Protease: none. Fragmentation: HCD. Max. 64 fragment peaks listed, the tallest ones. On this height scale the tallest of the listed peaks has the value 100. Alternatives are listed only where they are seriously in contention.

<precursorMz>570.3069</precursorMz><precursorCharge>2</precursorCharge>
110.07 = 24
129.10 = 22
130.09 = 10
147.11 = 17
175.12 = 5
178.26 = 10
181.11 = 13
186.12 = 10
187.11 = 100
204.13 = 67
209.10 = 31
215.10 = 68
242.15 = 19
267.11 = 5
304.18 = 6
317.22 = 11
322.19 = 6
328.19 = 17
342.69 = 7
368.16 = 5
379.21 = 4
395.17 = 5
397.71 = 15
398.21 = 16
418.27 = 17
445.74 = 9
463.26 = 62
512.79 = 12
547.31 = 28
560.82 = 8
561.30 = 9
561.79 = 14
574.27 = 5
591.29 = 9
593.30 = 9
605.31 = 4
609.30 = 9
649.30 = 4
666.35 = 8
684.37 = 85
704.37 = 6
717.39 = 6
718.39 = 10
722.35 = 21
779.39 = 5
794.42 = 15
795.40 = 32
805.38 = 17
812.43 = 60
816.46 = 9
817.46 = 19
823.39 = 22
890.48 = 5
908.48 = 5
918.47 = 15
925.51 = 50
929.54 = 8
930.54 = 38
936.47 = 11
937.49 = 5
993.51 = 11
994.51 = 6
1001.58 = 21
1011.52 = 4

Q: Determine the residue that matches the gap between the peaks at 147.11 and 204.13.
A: Difference 57.02, in line with glycine (G) (residue mass 57.02).

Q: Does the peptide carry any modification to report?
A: No, there is none to report.

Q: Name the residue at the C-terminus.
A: Lysine, symbol K.

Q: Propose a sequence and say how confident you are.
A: DVIQHETIGK, confident

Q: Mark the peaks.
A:
147.11,y1
204.13,y2
317.22,y3
418.27,y4
547.31,y5
684.37,y6
342.69,y6++
812.43,y7
925.51,y8
463.26,y8++
512.79,y9++
215.10,b2
328.19,b3
593.30,b5
722.35,b6
823.39,b7
936.47,b8
129.10,y1-H2O
130.09,y1-NH3
186.12,y2-H2O
794.42,y7-H2O
795.40,y7-NH3
397.71,y7-H2O++
398.21,y7-NH3++
908.48,y8-NH3
805.38,b7-H2O
918.47,b8-H2O
187.11,a2
561.30,p-H2O++
561.79,p-NH3++
242.15,int IQ
267.11,int HE
368.16,int HET
379.21,int IQH
395.17,int QHE
110.07,imm(H)